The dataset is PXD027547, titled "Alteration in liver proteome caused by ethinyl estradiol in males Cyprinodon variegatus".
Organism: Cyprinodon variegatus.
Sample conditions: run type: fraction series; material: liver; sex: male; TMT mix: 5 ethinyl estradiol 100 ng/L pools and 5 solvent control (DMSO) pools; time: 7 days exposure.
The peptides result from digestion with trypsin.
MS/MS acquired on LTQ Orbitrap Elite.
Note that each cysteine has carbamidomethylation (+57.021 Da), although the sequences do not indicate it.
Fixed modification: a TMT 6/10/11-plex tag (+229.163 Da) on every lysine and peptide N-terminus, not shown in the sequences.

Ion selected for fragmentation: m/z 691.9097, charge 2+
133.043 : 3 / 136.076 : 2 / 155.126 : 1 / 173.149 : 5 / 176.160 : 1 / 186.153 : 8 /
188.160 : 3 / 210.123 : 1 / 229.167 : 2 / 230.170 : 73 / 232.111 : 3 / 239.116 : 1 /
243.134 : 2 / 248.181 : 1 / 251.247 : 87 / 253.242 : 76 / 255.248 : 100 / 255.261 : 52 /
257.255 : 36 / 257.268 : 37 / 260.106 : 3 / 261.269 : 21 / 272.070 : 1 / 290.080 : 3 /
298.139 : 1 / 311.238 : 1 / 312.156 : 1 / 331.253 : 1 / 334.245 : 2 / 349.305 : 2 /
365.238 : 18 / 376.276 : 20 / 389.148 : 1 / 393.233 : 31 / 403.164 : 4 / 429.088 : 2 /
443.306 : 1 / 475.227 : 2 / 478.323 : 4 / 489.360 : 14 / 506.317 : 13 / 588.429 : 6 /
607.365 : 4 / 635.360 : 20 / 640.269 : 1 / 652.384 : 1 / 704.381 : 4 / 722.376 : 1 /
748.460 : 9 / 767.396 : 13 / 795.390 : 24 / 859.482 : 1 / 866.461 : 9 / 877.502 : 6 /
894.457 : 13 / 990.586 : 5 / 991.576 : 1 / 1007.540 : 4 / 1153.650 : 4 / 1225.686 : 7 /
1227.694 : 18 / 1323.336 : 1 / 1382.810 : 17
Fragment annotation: 133.043: imm(C(cam)), 136.076: imm(Y), 230.170: tag ion, 365.238: a1, 376.276: y1, 389.148: internal-ECV, 393.233: b1, 403.164: internal-LEC, 478.323: a2, 489.360: y2, 506.317: b2, 588.429: y3, 607.365: a3, 635.360: b3, 748.460: y4, 767.396: a4, 795.390: b4, 866.461: a5, 877.502: y5, 894.457: b5, 990.586: y6, 1007.540: b6, 1382.810: precursor
Call: YLECVIK
Probability: 99%
Modifications: only the fixed ones
Matched intensity: 39%
Cleavages seen: 6 of 6
Protein: Cytochrome P450 4V2 (A0A3Q2E6G6)
Precursor neutral mass: 1381.805 Da
Order not fixed by the main ion series: none